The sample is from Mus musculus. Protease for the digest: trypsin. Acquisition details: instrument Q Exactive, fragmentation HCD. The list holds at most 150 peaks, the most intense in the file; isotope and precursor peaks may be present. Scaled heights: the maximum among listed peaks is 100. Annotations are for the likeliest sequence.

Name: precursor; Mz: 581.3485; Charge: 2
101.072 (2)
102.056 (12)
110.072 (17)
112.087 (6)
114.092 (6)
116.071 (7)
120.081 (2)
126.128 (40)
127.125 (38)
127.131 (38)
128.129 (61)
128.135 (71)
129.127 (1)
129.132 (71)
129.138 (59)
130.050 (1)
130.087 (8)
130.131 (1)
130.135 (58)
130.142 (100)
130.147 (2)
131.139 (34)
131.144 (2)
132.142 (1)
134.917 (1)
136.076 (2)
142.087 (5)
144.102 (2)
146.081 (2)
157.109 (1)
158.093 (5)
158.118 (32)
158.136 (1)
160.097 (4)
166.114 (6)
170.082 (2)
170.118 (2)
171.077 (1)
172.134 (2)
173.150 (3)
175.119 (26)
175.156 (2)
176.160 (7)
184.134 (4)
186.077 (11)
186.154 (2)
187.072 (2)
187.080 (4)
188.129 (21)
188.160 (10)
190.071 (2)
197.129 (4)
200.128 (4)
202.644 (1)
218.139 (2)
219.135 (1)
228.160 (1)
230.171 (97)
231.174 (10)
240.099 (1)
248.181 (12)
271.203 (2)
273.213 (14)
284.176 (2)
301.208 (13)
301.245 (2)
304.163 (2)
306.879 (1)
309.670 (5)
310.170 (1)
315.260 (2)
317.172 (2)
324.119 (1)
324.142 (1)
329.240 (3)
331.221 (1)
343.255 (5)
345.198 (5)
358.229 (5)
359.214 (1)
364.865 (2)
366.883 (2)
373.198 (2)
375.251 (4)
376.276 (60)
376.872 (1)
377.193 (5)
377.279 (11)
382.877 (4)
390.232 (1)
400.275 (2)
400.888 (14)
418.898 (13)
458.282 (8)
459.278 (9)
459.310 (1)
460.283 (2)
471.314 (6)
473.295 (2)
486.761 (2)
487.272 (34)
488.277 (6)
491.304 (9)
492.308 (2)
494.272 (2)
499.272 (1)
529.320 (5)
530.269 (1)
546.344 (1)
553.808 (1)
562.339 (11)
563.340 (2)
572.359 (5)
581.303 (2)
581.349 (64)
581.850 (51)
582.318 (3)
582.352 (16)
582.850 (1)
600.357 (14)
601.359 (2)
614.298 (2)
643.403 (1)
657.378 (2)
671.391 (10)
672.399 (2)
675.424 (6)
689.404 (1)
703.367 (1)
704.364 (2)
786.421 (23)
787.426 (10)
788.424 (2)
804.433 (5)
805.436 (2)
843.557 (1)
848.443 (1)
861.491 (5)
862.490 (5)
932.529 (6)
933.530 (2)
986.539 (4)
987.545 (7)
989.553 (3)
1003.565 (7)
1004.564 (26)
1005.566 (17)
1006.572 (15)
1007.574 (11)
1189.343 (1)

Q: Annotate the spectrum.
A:
mz,ion
376.276,y(1)
491.304,y(2)
562.339,y(3)
675.424,y(4)
861.491,y(6)
301.208,b(1)
358.229,b(2)
487.272,b(3)
600.357,b(4)
671.391,b(5)
786.421,b(6)
473.295,y(2)-H2O
273.213,a(1)
459.278,a(3)
572.359,a(4)
643.403,a(5)
581.349,parent++
102.056,imm. E
230.171,intact tag
126.128,reporter
127.125,reporter
127.131,reporter
128.129,reporter
128.135,reporter
129.127,reporter
129.132,reporter
129.138,reporter
130.131,reporter
130.135,reporter
130.142,reporter
130.147,reporter
131.139,reporter
131.144,reporter
132.142,reporter iso1
231.174,intact tag iso1
377.279,y(1) iso1
460.283,a(3) iso1
488.277,b(3) iso1
492.308,y(2) iso1
563.340,y(3) iso1
581.850,parent++ iso1
582.352,parent++ iso2
582.850,parent++ iso3
601.359,b(4) iso1
672.399,b(5) iso1
787.426,b(6) iso1
788.424,b(6) iso2
862.490,y(6) iso1

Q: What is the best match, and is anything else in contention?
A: [TMT6plex]-AGELADK[TMT6plex]
Conf.: confident, 98%

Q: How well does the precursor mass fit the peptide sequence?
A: The error is +1.5 ppm, given a calculated m/z of 581.3476.

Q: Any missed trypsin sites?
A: None present.

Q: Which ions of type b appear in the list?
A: b1, b2, b3, b4, b5 and b6.